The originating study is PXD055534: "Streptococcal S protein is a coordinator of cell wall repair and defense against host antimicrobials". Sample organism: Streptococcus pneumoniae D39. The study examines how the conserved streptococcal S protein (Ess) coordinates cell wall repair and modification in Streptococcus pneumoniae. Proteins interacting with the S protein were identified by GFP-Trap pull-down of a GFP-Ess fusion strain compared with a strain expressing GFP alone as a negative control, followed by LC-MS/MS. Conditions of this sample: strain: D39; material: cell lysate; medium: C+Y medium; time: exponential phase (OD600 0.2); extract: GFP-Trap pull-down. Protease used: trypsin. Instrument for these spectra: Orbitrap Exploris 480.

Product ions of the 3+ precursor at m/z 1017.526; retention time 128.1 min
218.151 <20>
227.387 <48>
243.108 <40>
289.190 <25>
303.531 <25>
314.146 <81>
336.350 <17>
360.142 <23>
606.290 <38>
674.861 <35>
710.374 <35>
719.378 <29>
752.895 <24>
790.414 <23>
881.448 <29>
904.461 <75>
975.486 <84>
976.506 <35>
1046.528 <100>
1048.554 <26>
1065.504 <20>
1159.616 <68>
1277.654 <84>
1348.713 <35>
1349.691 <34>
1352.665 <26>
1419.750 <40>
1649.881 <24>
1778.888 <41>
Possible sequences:
- NQALLAMADHLVAATEEILAANALDMAAAK (high)
Calculated monoisotopic mass: 3049.5576 Da
Bond coverage: 16 of 29
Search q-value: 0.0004
Neutral mass: 3049.556 Da
Stretches of unproven order: N1-Q2, L4-H10, L11-V12, T15-E17, D25-A27, A29-K30
Annotated peaks: 1046.528 y(11), 975.486 y(10), 1277.654 b(12), 314.146 b(3), 904.461 y(9), 1159.616 y(12), 1778.888 b(17), 243.108 b(2), 1419.750 b(14), 606.290 y(6), 674.861 b(13)++, 710.374 b(14)++, 1348.713 b(13), 719.378 y(7), 289.190 y(3), 360.142 int. TEE, 790.414 y(8), 1065.504 b(10), 218.151 y(2)